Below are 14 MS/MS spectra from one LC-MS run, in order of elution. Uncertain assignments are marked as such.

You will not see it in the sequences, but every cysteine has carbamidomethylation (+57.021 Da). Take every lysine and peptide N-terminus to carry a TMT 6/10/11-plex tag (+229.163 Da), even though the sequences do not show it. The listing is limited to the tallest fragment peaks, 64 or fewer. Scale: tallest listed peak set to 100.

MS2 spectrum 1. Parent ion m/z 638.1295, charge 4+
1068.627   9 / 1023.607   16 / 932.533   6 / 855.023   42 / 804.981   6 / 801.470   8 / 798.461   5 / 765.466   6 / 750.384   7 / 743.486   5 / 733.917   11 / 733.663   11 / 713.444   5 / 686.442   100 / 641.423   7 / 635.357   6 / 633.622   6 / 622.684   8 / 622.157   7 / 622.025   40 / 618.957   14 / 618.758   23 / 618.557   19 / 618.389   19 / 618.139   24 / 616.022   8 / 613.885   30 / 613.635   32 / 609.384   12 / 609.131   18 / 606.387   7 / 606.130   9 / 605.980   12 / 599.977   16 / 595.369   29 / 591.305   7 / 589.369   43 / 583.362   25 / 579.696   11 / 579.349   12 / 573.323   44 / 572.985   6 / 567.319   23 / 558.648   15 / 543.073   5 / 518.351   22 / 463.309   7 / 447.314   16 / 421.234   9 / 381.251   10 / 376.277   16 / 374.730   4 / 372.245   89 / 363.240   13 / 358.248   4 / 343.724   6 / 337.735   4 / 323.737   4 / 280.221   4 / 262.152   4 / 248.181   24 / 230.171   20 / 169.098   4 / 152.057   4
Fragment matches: 686.442: y5 | 372.245: b3-H3PO4 2+ | 855.023: y13 2+ | 622.025: b11 3+ | 613.635: parent-H3PO4 4+ | 613.885: parent-H3PO4 4+ M+1 | 518.351: y3 | 230.171: whole tag | 447.314: y2 | 376.277: y1 | 1068.627: y9 | 421.234: b3 2+ | 801.470: y6 | 641.423: int(PSVK) | 932.533: b11 2+ | 633.622: parent-H2O 4+ | 343.724: y5 2+ | 713.444: y10 2+ | 743.486: b3-H3PO4 | 337.735: b2 2+
Assignment: KSS(ph)PSVKPAVDPAAAK (prob. 98%)
Explained intensity: 45% | Protein match: Anamorsin (CIAPIN1, Q6FI81) | Protein positions: 181-196 | Precursor neutral mass: 2548.489 Da

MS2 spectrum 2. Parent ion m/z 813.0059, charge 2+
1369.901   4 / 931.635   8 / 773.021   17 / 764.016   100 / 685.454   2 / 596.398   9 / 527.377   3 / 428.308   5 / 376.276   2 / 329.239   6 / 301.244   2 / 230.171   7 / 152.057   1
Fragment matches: 764.016: parent-H3PO4 2+ | 596.398: b4-H3PO4 | 931.635: y4 | 230.171: whole tag | 329.239: b1 | 428.308: b2 | 527.377: b3 | 301.244: a1 | 376.276: y1
Assignment: VVVS(ph)PTKK (prob. 99%)
Explained intensity: 85% | Protein match: Nucleolin (NCL, P19338) | Protein positions: 64-71 | Precursor neutral mass: 1623.997 Da

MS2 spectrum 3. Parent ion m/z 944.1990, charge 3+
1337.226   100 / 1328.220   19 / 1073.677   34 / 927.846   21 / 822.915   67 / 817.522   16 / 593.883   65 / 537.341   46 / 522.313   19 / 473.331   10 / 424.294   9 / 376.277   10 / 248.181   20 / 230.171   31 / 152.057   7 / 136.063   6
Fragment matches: 822.915: b10 2+ | 593.883: y6 2+ | 537.341: y5 2+ | 1073.677: y5 | 230.171: whole tag | 522.313: b5 2+ | 817.522: b3 | 376.277: y1 | 424.294: y3 2+
Assignment: ETKPEPMEEDLPENKK (prob. 90%)
Explained intensity: 62% | Protein match: Stress-induced-phosphoprotein 1 (STIP1, P31948) | Protein positions: 208-223 | Precursor neutral mass: 2829.575 Da

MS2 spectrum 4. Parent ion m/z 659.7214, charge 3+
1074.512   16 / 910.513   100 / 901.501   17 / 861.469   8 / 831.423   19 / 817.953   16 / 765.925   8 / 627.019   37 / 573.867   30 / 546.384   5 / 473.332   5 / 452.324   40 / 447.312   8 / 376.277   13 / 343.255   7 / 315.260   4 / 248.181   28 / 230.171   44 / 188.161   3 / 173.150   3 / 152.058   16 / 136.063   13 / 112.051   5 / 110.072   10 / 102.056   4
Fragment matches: 230.171: whole tag | 452.324: y4 2+ | 573.867: y6 2+ | 831.423: b5 | 817.953: y10 2+ | 1074.512: b7 | 376.277: y1 | 765.925: b9 2+ | 447.312: y2 | 343.255: b1 | 546.384: y3 | 315.260: a1
Assignment: LNQMDQDKVAK (prob. 99%)
Explained intensity: 46% | Protein match: DNA replication licensing factor MCM2 (MCM2, P49736) | Protein positions: 735-745 | Precursor neutral mass: 1976.142 Da

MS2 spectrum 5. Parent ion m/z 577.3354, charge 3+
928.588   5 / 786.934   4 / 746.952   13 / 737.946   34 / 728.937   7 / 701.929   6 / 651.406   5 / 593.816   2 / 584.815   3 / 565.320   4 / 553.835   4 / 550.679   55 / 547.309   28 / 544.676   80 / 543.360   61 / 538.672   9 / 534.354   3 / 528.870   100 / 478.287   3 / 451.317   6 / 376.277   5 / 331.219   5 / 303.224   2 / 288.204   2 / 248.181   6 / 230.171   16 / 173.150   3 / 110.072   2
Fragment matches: 544.676: parent-H3PO4 3+ | 543.360: y6 2+ | 547.309: b3-H3PO4 | 230.171: whole tag | 451.317: y4 2+ | 376.277: y1 | 651.406: y8-H3PO4 2+ | 331.219: b1 | 534.354: y6-H2O 2+ | 478.287: b2 | 584.815: b6-H2O 2+ | 593.816: b6 2+ | 303.224: a1
Assignment: TFS(ph)PSKPAK (prob. 60%); alternatively TFSPS(ph)KPAK (prob. 35%)
Too few site-determining ions to place the modification firmly.
Protein match: Vacuolar fusion protein CCZ1 homolog (CCZ1, P86791) | Protein positions: 74-82 | Precursor neutral mass: 1728.984 Da

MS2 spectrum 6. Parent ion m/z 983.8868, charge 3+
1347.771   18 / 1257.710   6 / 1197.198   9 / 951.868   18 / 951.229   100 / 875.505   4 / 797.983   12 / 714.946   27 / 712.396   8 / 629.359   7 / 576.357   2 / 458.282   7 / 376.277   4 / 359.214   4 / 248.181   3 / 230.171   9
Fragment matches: 951.229: parent-H3PO4 3+ | 714.946: y9 2+ | 797.983: y11-H3PO4 2+ | 230.171: whole tag | 712.396: b9-H3PO4 2+ | 629.359: b7 2+ | 458.282: b2 | 1257.710: b7 | 875.505: y6 | 359.214: b1 | 376.277: y1 | 576.357: y3
Assignment: EVPSKEEPS(ph)PVKAEVAEK (prob. 90%)
Explained intensity: 80% | Protein match: Microtubule-associated protein 1B (MAP1B, P46821) | Protein positions: 606-623 | Precursor neutral mass: 2948.639 Da

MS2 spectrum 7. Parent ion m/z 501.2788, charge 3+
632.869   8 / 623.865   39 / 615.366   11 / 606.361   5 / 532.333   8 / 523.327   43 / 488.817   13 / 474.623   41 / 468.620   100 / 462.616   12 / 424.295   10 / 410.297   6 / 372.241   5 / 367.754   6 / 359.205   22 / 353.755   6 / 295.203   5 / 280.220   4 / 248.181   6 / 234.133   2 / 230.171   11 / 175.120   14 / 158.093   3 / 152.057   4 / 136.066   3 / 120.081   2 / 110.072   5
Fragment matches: 468.620: parent-H3PO4 3+ | 523.327: b5-H3PO4 2+ | 359.205: y3 | 175.120: y1 | 488.817: b4 2+ | 230.171: whole tag | 615.366: b7-H3PO4 2+ | 424.295: b3 2+ | 367.754: b2 2+ | 158.093: y1-NH3 | 120.081: immonium F
Assignment: KFLES(ph)PSR (prob. 98%)
Explained intensity: 59% | Protein match: YEATS domain-containing protein 2 (YEATS2, Q9ULM3) | Protein positions: 114-121 | Precursor neutral mass: 1500.815 Da

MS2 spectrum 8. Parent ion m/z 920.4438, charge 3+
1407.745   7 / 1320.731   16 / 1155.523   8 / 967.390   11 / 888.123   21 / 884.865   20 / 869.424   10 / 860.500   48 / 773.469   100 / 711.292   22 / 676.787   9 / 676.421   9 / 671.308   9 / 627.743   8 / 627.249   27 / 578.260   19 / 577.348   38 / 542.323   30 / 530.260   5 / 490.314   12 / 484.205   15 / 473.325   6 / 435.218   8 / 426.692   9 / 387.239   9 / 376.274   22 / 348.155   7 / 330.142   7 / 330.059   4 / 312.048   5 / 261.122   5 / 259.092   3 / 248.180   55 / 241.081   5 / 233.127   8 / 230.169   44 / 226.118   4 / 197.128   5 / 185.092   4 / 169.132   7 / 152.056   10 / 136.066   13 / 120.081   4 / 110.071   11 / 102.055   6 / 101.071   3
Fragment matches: 773.469: y5 | 860.500: y6 | 230.169: whole tag | 577.348: y3 | 542.323: b3-H3PO4 | 627.249: b9 2+ | 711.292: b11-H2O 2+ | 376.274: y1 | 884.865: b14-H2O 2+ | 578.260: b9-H3PO4 2+ | 1320.731: y10 | 484.205: b6 2+ | 490.314: y2 | 869.424: b6-H3PO4 | 676.421: y4 | 676.787: b10 2+ | 671.308: b11-H3PO4 2+ | 426.692: b5 2+ | 387.239: y5 2+ | 1155.523: b9-H3PO4 | 435.218: b6-H3PO4 2+ | 233.127: int(PY-CO) | 348.155: int(SPY) | 169.132: int(PV-CO) | 330.142: int(SPY-H2O) | 261.122: int(PY) | 197.128: int(PV) | 185.092: int(SP)
Assignment: RSS(ph)PDDGNDVSPYSLSPVSNK (prob. 80%); alternatively RS(ph)SPDDGNDVSPYSLSPVSNK (prob. 20%)
Too few site-determining ions to place the modification firmly.
Protein match: Fizzy-related protein homolog (FZR1, Q9UM11) | Protein positions: 136-156 | Precursor neutral mass: 2758.310 Da

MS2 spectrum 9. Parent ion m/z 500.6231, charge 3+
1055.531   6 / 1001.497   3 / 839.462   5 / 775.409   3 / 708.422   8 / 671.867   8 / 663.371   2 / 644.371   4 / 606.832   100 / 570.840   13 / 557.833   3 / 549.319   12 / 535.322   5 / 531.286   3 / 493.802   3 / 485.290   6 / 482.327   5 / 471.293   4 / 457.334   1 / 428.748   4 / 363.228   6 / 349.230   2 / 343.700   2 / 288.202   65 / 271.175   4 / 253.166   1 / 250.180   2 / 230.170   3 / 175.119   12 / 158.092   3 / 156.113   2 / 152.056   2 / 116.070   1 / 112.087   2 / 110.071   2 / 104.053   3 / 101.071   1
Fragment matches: 606.832: b8 2+ | 288.202: y2 | 175.119: y1 | 549.319: b7 2+ | 708.422: b4-NH3 | 485.290: b6 2+ | 363.228: b4 2+ | 839.462: b5-NH3 | 482.327: b2-NH3 | 428.748: b5 2+ | 271.175: y2-NH3 | 644.371: y5 | 158.092: y1-NH3 | 531.286: y4 | 775.409: y6 | 104.053: immonium M | 1001.497: y8 | 230.170: whole tag | 250.180: b2 2+ | 663.371: b9 2+ | 112.087: immonium R-NH3 | 101.071: immonium Q
Assignment: LRPEMLQDLR (prob. 99%)
Explained intensity: 82% | Protein match: Neuron-specific calcium-binding protein hippocalcin (HPCA, P84074) | Protein positions: 8-17 | Precursor neutral mass: 1498.847 Da

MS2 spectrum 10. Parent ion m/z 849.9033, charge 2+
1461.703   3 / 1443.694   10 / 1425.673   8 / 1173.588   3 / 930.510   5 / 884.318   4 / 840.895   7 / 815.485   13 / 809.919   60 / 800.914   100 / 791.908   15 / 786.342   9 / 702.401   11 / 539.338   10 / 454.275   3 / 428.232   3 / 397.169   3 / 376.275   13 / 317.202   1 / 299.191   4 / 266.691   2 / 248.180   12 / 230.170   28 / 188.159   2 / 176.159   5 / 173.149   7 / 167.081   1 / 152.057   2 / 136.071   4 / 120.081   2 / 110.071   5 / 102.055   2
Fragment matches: 800.914: parent-H3PO4 2+ | 230.170: whole tag | 815.485: y4 | 376.275: y1 | 702.401: y3 | 539.338: y2 | 786.342: b5-H3PO4 | 840.895: parent-H2O 2+ | 930.510: y5 | 884.318: b5 | 428.232: b2-H3PO4 | 1173.588: y7 | 397.169: b1 | 102.055: immonium E
Assignment: S(ph)ENEDIYYK (prob. 99%)
Explained intensity: 59% | Protein match: Adhesion G protein-coupled receptor L2 (ADGRL2, O95490) | Protein positions: 1400-1408 | Precursor neutral mass: 1697.792 Da

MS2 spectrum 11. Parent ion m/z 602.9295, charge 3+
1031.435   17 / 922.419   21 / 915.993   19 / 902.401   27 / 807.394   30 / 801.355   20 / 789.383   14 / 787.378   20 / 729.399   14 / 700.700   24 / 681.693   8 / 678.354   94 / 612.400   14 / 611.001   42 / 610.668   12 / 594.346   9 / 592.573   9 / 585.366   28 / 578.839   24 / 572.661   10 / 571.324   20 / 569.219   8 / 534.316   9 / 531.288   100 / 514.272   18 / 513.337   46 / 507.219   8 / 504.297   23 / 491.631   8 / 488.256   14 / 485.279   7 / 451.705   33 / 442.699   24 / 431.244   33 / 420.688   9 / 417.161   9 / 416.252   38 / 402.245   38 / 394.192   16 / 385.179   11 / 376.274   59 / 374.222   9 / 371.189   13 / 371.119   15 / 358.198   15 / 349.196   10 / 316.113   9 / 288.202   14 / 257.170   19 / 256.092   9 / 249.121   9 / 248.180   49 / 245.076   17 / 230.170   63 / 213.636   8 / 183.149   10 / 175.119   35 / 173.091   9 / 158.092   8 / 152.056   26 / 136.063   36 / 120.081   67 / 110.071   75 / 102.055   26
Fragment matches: 531.288: y4 | 678.354: y5 | 120.081: immonium F | 230.170: whole tag | 402.245: y3 | 175.119: y1 | 431.244: b3 | 807.394: y6 | 902.401: b8-H3PO4 | 102.055: immonium E | 922.419: y7 | 787.378: b7-H3PO4 | 1031.435: b9-H3PO4 | 789.383: y6-H2O | 288.202: y2 | 374.222: b2 | 158.092: y1-NH3
Assignment: GSGTAS(ph)DDEFENLR (prob. 55%); alternatively GSGT(ph)ASDDEFENLR (prob. 45%)
Too few site-determining ions to place the modification firmly.
Protein match: E3 ubiquitin-protein ligase HUWE1 (HUWE1, Q7Z6Z7) | Protein positions: 1902-1915 | Precursor neutral mass: 1805.767 Da

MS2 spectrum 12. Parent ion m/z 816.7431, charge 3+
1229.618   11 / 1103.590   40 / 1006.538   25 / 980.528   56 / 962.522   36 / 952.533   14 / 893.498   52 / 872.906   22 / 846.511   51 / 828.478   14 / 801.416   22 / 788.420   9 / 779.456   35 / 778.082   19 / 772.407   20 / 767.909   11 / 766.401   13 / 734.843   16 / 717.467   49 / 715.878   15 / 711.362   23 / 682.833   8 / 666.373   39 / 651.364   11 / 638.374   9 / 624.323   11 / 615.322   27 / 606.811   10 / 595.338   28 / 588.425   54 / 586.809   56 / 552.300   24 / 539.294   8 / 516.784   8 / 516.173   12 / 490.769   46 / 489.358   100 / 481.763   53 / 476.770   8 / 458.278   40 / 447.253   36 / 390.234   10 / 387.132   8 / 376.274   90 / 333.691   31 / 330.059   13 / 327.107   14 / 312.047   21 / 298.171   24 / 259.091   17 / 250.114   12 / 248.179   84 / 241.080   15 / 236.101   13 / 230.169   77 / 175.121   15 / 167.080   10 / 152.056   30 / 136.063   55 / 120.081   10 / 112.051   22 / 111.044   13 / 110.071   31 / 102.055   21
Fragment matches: 489.358: y2 | 376.274: y1 | 230.169: whole tag | 586.809: y8-H3PO4 2+ | 980.528: b7 | 588.425: y3 | 481.763: b7-H2O 2+ | 893.498: b6 | 846.511: y5 | 717.467: y4 | 490.769: b7 2+ | 458.278: b2 | 1103.590: y7 | 666.373: b4 | 447.253: b6 2+ | 962.522: b7-H2O | 779.456: b5 | 333.691: b4 2+ | 110.071: immonium H | 595.338: b3 | 1006.538: y6 | 552.300: y7 2+ | 298.171: b3 2+ | 102.055: immonium E | 259.091: int(EE) | 734.843: y10 2+ | 241.080: int(EE-H2O) | 952.533: a7 | 516.173: int(PCEE) | 624.323: b10-H3PO4 2+ | 390.234: b5 2+ | 638.374: a4 | 539.294: b8 2+ | 387.132: int(PCE)
Assignment: LDHALNSPTS(ph)PCEEVIK (prob. 95%)
Explained intensity: 68% | Protein match: Phytanoyl-CoA hydroxylase-interacting protein-like (PHYHIPL, Q96FC7) | Protein positions: 6-22 | Precursor neutral mass: 2447.207 Da

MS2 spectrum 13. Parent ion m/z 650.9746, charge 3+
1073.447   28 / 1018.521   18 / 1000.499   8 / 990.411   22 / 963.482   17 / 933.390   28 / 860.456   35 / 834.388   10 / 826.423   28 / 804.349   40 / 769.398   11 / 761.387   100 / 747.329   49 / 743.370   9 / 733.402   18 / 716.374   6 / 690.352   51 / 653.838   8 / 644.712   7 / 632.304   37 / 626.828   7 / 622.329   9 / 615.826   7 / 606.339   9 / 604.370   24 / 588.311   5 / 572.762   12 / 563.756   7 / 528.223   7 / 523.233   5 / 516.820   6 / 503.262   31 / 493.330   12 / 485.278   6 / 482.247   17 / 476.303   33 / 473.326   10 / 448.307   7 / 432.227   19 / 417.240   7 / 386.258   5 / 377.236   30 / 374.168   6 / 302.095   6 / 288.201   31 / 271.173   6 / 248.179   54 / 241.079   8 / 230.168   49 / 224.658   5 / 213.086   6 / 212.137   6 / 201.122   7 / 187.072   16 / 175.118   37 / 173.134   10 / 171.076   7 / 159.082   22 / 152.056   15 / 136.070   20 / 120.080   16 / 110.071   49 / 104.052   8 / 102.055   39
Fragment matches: 761.387: y6 | 690.352: y5 | 747.329: b5 | 230.168: whole tag | 804.349: b6 | 102.055: immonium E | 632.304: b4 | 175.118: y1 | 860.456: y7 | 503.262: b3 | 288.201: y2 | 1073.447: b9-H2O | 933.390: b7 | 990.411: b8 | 432.227: b2 | 1018.521: y9 | 187.072: int(DA) | 743.370: y6-H2O | 417.240: y3 | 201.122: int(TV) | 302.095: int(EDG) | 271.173: y2-NH3
Assignment: SDAEDGEGTVASWELR (prob. 99%)
Explained intensity: 54% | Protein match: SWI/SNF-related matrix-associated actin-dependent regulator of chromatin subfamily D member 1 (SMARCD1, Q96GM5) | Protein positions: 195-210 | Precursor neutral mass: 1949.902 Da

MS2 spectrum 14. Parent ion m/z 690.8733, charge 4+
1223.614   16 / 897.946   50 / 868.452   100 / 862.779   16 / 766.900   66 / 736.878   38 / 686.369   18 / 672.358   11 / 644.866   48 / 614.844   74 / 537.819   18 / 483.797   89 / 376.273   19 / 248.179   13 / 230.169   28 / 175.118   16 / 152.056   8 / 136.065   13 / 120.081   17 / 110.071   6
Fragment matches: 483.797: y6 2+ | 614.844: y8 2+ | 766.900: b9 2+ | 897.946: b11 2+ | 644.866: b7 2+ | 736.878: y10 2+ | 230.169: whole tag | 686.369: parent-H2O 4+ | 537.819: b5 2+ | 120.081: immonium F | 175.118: y1 | 672.358: y9 2+
Assignment: NMIKEVDEDFDSKLSFR (prob. 90%)
Explained intensity: 71% | Protein match: EF-hand domain-containing protein D2 (EFHD2, Q96C19) | Protein positions: 135-151 | Precursor neutral mass: 2759.464 Da

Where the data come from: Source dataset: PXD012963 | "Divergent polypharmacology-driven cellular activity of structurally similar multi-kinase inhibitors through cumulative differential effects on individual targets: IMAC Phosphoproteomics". The biological source of the sample is Homo sapiens. The study compares two structurally related multi-kinase inhibitors, foretinib and cabozantinib, in lung cancer cells to explain their different anticancer activity. This dataset holds IMAC phosphoproteomics of H1155 cells treated with either drug or DMSO in duplicate, with all six samples combined in one TMT 6-plex pool and split into fractions. Proteins were subjected to digestion with trypsin. The experiment used Q Exactive as its mass spectrometer.